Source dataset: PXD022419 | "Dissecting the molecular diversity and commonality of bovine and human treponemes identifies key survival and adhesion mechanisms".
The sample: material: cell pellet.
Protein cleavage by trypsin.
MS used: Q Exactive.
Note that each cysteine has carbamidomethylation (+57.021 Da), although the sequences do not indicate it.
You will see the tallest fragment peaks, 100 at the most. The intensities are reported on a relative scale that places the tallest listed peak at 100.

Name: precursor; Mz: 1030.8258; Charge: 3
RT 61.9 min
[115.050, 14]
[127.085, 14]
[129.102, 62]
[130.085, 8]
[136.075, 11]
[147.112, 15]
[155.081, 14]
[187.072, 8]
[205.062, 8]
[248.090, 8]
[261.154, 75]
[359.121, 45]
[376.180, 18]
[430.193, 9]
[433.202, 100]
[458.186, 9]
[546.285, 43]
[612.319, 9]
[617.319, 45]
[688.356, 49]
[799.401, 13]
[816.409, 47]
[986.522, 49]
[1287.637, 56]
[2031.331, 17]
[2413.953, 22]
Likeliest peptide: GGEDVADYKIEVIDGNAGPGM[Oxidation]GIQAALGDGGK 90%
PTMs: oxidation on M21
Chemical formula: C130H208N36O49S
Calculated monoisotopic mass: 3089.4612 Da
Cleavages seen: 13 of 31
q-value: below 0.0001
Protein: Glycine/betaine/sarcosine/D-proline reductase family selenoprotein B (HMPREF9195_00486, A0AA87TFR0)
Location: 16-47
Observed mass: 3089.456 Da
Stretches of unproven order: E3-D4, A6-G18, P19-M21, G22-I23
Interpreted peaks: y1 +K (147.112), y3 +GG (261.154), y4 +D (376.180), y5 +G (433.202), y6 +L (546.285), y7 +A (617.319), y8 +A (688.356), y9 +Q (816.409), y11 +GI (986.522), y14 +PGM[Oxidation] (1287.637), b2 +GG (115.050), b4 +ED (359.121), b5 +V (458.186), y1-H2O (129.102), y1-NH3 (130.085), y9-NH3 (799.401), a5 (430.193), int(GP-CO) (127.085), int(GP) (155.081), int(GE) (187.072), int(GM[Oxidation]) (205.062), Y immonium (136.075)